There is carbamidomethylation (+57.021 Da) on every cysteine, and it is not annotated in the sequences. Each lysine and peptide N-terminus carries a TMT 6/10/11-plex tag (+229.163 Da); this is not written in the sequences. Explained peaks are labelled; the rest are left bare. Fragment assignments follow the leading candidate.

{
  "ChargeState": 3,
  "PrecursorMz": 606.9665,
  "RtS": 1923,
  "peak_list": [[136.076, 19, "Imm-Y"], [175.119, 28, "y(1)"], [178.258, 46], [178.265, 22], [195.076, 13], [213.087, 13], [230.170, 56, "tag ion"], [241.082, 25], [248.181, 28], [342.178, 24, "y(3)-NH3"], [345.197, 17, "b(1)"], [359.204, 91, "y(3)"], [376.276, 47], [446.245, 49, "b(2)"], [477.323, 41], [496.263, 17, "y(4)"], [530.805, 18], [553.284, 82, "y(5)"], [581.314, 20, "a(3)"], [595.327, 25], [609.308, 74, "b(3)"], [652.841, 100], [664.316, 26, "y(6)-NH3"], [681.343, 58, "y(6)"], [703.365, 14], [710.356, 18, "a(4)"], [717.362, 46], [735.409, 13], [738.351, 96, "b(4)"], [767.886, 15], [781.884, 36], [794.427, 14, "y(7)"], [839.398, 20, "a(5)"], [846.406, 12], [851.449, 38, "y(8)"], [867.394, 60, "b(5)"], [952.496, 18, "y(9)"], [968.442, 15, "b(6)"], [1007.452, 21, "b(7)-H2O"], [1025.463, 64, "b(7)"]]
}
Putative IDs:
* DTYEETGLQGHPSR	secure
Elemental formula: C74[13C]4H120N21[15N]O28 | Precursor mass error: +1.6 ppm | Intensity explained: 64% | Source protein: Ribonuclease P 40 subunit (Rpp40, G3GZ25) | Observed mass: 1817.878 Da | Order not fixed by the main ion series: P12-S13

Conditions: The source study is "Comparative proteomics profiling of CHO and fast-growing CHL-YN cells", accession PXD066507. Organism(s): Cricetulus griseus. Experimental condition: tmt channels: CHO-K1-IgG cells, CHL-YN-IgG cells, lung tissue (triplicates); fraction: 23. Digestion enzyme: trypsin. Spectra were acquired by HCD fragmentation; the instrument was Orbitrap Fusion Lumos.